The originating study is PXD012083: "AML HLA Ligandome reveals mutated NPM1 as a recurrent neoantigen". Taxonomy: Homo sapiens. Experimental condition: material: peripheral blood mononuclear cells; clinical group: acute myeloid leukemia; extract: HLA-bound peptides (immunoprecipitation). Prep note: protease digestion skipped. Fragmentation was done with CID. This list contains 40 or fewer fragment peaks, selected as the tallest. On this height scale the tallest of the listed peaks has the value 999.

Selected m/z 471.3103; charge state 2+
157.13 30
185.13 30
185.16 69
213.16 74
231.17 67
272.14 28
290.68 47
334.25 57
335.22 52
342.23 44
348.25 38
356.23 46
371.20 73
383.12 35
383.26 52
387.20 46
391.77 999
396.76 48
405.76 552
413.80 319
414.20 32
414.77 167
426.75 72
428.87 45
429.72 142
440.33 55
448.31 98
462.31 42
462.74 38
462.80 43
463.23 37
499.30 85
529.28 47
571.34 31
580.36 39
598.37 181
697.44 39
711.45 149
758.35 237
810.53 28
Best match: DRVKVLVL
Probability: 99%
Chemical formula: C43H80N12O11
Cleavages seen: 7 of 7
Protein match: Rab-like protein 3 (RABL3, Q5HYI8)
Location: 5-12
Protein's organism: Homo sapiens
Observed mass: 940.606 Da
Stretches of unproven order: none
Peak assignments:
mz,ion
231.17,y2
413.80,y7++
272.14,b2
371.20,b3
499.30,b4
598.37,b5
711.45,b6
356.23,b6++
810.53,b7
405.76,b7++
213.16,y2-H2O
580.36,b5-H2O
290.68,b5-H2O++
396.76,b7-H2O++
462.31,parent-H2O++
462.80,parent-NH3++
440.33,VKVL internal